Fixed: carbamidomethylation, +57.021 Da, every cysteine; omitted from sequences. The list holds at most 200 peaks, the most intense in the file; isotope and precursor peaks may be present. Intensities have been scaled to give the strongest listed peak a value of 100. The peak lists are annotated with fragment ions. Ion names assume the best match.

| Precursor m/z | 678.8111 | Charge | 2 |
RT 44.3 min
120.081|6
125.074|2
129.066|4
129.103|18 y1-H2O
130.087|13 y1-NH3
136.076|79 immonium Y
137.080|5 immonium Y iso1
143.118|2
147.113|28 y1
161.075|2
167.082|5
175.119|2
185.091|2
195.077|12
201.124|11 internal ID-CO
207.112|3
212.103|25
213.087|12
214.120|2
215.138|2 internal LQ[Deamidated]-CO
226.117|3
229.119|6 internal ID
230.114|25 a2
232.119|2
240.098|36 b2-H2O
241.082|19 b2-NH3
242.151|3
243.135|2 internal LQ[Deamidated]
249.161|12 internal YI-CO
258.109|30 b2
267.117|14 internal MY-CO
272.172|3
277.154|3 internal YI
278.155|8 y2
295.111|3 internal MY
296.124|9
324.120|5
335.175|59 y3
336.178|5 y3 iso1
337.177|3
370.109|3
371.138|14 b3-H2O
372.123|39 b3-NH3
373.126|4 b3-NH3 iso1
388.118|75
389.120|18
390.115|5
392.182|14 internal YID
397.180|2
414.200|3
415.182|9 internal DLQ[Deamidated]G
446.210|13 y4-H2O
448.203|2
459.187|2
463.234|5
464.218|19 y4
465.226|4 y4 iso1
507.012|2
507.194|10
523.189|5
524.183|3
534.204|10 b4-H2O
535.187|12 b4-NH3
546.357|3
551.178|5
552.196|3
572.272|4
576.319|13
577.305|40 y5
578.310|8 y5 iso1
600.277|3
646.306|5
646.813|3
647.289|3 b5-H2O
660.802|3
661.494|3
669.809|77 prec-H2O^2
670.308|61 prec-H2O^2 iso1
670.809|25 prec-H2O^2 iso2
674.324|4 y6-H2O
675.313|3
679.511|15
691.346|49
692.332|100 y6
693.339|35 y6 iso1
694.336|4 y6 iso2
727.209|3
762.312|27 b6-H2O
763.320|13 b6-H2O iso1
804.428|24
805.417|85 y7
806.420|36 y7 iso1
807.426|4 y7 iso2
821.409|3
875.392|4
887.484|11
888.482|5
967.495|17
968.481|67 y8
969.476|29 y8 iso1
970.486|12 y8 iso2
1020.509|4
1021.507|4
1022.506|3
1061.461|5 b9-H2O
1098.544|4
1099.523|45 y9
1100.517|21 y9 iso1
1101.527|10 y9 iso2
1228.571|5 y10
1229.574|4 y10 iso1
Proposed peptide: QEMYIDLQ[Deamidated]GMK (0.99)
Calculated monoisotopic mass: 1355.6101 Da
Mass error: -1.8 ppm
Intensity explained: 74%
Backbone bonds with an ion: 10 of 10
Order taken from the database: none

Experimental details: The sample derives from Homo sapiens. Digestion of the proteins employed trypsin. The spectra were recorded with HCD fragmentation.